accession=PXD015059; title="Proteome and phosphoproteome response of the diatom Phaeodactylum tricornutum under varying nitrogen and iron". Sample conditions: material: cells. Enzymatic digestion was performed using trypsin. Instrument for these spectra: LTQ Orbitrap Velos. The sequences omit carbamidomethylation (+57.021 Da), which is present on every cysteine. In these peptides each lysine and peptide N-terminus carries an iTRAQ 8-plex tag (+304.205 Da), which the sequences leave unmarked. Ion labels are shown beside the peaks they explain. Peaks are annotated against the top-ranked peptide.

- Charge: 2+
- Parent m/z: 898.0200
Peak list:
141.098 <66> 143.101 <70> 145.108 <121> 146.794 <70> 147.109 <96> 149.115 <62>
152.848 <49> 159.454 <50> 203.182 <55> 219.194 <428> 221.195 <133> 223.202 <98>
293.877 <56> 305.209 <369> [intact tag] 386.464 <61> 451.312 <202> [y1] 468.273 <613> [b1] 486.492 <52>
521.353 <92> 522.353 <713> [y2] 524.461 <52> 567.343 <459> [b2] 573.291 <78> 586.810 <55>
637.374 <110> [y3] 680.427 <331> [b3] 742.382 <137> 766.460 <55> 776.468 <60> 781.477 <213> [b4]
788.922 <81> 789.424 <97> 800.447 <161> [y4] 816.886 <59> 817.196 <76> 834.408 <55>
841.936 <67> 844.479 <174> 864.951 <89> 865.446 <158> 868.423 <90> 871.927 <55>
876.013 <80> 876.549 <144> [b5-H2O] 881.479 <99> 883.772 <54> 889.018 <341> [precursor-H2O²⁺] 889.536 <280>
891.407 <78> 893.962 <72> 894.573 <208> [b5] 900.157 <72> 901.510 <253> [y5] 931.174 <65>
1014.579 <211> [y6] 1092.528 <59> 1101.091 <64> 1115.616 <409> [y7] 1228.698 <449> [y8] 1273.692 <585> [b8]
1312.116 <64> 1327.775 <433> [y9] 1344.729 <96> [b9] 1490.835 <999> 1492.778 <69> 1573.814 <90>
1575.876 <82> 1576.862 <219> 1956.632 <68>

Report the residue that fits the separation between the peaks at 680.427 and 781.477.
The residue mass of threonine (T) is 101.048, which matches the gap of 101.050.

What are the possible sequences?
#1 YVLTLTYDAK (99%)

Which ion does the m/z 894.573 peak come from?
The annotation at m/z 894.573 is b5, which stands for the first 5 residues (YVLTL), charge 1+.

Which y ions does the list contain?
y1, y2, y3, y4, y5, y6, y7, y8 and y9.

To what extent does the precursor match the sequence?
Taking 898.0267 as the calculated m/z, the error equals -7.5 ppm.